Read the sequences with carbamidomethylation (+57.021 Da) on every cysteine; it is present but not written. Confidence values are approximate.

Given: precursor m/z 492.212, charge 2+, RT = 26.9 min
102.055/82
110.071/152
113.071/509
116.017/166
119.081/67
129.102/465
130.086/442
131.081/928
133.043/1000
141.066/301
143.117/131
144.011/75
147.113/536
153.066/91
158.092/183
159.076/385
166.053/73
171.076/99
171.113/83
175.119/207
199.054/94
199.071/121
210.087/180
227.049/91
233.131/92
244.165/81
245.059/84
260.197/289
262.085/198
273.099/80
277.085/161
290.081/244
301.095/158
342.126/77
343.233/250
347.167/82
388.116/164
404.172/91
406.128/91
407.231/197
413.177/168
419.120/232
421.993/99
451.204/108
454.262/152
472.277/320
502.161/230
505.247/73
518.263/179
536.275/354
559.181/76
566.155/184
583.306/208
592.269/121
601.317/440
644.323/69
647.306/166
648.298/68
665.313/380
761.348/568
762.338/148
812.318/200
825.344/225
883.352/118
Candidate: GTCEEM(ox)IK
Estimated probability: 50%
Competing matches: GTCEEM(ox)LK (confidence 50%)
The sequence fits with Ile and with Leu.
Measured neutral mass: 982.409 Da
Interpreted peaks under the best match: 133.043 immonium C(cam), 131.081 a2, 761.348 y6-CH4SO, 147.113 y1, 129.102 y1-H2O, 130.086 y1-NH3, 601.317 y5-CH4SO, 159.076 b2, 665.313 y5, 536.275 y4, 472.277 y4-CH4SO, 141.066 b2-H2O, 260.197 y2, 343.233 y3-CH4SO, 419.120 int. CEE, 825.344 y6, 407.231 y3, 566.155 int. CEEM(ox), 518.263 y4-H2O, 413.177 y6++, 647.306 y5-H2O, 388.116 int. EEM(ox)-H2O, 301.095 b3-H2O, 404.172 y6-H2O++, 406.128 int. EEM(ox), 102.055 immonium E, 559.181 b5-H2O

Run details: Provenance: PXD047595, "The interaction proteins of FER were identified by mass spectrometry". Organism(s): Arabidopsis thaliana. Sample details: genotype: FER-GFP transgenic; treatment: FER-GFP pull-down. Proteins were proteolysed with trypsin. Recorded with HCD fragmentation (instrument: Q Exactive Plus).